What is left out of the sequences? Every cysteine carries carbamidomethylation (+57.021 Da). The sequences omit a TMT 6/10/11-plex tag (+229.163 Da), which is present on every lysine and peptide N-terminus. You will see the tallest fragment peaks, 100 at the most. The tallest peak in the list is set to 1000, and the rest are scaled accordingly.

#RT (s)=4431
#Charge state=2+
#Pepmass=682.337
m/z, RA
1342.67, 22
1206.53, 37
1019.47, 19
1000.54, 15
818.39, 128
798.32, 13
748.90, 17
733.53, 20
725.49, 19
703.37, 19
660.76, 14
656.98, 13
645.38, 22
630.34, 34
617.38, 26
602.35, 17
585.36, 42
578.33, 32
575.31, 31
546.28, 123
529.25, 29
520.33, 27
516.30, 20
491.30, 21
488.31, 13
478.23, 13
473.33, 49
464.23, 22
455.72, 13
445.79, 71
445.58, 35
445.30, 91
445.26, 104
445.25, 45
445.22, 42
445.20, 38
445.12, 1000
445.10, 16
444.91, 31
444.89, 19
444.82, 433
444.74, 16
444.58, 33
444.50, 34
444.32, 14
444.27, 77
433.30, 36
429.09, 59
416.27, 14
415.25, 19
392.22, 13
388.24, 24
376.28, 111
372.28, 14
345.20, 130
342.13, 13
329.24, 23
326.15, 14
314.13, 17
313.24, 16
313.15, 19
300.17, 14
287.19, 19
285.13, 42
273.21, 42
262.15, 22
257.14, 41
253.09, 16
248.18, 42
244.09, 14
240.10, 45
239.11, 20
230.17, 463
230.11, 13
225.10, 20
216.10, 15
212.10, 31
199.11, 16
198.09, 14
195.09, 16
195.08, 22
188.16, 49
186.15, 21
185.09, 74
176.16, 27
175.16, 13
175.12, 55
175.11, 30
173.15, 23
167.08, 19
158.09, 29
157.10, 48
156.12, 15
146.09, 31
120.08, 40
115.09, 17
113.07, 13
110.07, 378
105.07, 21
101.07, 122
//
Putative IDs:
1. DVMQDHFSR, very strong, 99%
Share of listed intensity explained: 31%
Cleavages seen: 8 of 8
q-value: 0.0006
Protein match: Clusterin (CLU, P10909)
Measured neutral mass: 1362.659 Da
Residues whose order the peaks leave open: none
Fragment assignments:
imm(Q) 101.07
imm(H) 110.07
imm(F) 120.08
y1-NH3 158.09
y1 175.12
cleaved tag 230.17
y2 262.15
b1 345.20
a2 416.27
b2 444.27
b6²⁺ 478.23
y4-NH3 529.25
y4 546.28
b3 575.31
b4 703.37
b5 818.39
y8 1019.47

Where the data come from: The sample originates from Homo sapiens. Sample conditions: material: seminal plasma. The protease used was trypsin. Acquisition: HCD on LTQ Orbitrap Velos.